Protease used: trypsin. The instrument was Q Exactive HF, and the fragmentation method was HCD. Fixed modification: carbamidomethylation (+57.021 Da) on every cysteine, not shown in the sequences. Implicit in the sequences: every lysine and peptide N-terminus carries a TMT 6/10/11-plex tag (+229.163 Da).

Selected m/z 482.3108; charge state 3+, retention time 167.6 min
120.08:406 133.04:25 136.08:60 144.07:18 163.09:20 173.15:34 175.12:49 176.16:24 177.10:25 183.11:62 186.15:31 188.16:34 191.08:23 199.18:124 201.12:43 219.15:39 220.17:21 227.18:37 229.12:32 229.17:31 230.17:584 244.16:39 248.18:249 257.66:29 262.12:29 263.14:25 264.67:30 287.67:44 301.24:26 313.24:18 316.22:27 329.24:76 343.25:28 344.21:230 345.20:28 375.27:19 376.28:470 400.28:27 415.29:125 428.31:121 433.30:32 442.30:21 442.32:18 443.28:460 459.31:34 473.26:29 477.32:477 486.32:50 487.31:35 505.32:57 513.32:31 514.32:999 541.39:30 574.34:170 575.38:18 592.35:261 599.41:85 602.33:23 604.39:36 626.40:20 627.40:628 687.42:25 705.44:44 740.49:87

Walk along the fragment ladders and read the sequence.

The precursor has m/z 482.3108 and charge 3+, which gives a neutral mass of 1443.911 Da.

Reading the y ions from the C-terminus, with water plus a proton (19.018) as the start:
y1 376.28: +357.26 = K(+229.16)
y2 477.32: +101.04 = T
y3 592.35: +115.03 = D
y4 705.44: +113.09 = L/I
Gap from the last y ion to MH+: 739.48 = a gap, left open

The b-ion series, read from the N-terminus, with a start of 1.007 (one proton):
b1 344.21: +343.20 = N with the terminal +229.16
b2 443.28: +99.07 = V
b3 514.32: +71.04 = A
b4 627.40: +113.08 = L/I
b5 740.49: +113.09 = L/I

The match is the peptide NVAILLDTK. Its calculated mass is 1443.907 Da. Telling L from I takes more than these masses.

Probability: 99%
Interpreted peaks:
199.18,internal IL-CO
201.12,internal LD-CO
227.18,internal IL
229.12,internal LD
230.17,tag ion
287.67,y3-H2O++
316.22,a1
344.21,b1
376.28,y1
415.29,a2
443.28,b2
459.31,y2-H2O
477.32,y2
486.32,a3
514.32,b3
574.34,y3-H2O
592.35,y3
599.41,a4
627.40,b4
687.42,y4-H2O
705.44,y4
740.49,b5